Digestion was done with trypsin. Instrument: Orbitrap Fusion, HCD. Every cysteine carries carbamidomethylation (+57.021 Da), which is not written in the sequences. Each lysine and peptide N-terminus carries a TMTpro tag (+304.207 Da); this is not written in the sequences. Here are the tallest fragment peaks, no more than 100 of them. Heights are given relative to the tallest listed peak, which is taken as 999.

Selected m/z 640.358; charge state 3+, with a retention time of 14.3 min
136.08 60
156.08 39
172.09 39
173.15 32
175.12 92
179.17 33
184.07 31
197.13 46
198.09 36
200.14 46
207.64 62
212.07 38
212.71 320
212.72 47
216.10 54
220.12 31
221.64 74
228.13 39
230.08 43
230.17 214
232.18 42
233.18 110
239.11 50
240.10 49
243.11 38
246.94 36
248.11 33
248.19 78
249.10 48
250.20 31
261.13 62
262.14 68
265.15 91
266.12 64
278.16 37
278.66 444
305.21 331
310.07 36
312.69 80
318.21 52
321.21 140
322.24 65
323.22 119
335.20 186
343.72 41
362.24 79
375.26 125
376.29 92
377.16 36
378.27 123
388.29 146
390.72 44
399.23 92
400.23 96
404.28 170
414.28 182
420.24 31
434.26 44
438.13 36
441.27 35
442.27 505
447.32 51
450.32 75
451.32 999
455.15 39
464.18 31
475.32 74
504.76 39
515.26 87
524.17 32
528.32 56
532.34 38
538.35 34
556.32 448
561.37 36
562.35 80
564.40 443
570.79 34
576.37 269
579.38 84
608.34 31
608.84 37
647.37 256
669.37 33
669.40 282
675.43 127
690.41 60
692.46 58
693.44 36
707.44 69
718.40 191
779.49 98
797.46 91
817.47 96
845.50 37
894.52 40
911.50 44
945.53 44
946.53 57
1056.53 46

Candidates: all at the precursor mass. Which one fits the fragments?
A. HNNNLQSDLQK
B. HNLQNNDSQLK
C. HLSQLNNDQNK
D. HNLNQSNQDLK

The peptide is HNLQNNDSQLK (B). How many b and y ions does each candidate match? 8 for A, 15 for B, 4 for C and 9 for D.

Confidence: near certain, 99%
Peak assignments:
198.09 int. SQ-H2O
200.14 int. NL-CO
216.10 int. SQ
221.64 b1++
228.13 int. NL
230.08 int. ND
243.11 int. QN
278.66 b2++
305.21 intact tag
335.20 b3++
390.72 b4-NH3++
399.23 b4++
414.28 a1+
442.27 b1+
451.32 y1+
504.76 b6-NH3++
528.32 a2+
556.32 b2+
564.40 y2+
570.79 b7++
669.40 b3+
675.43 y3-NH3+
692.46 y3+
779.49 y4+
797.46 b4+
894.52 y5+
911.50 b5+
Likely interfering peptide: VQDAVQQHQQK, 3+, precursor 639.70. Ions: b2+ 532.34, y2+ 579.38, b3+ 647.37, y3+ 707.44, b4+ 718.40, b5+ 817.47, b6+ 945.53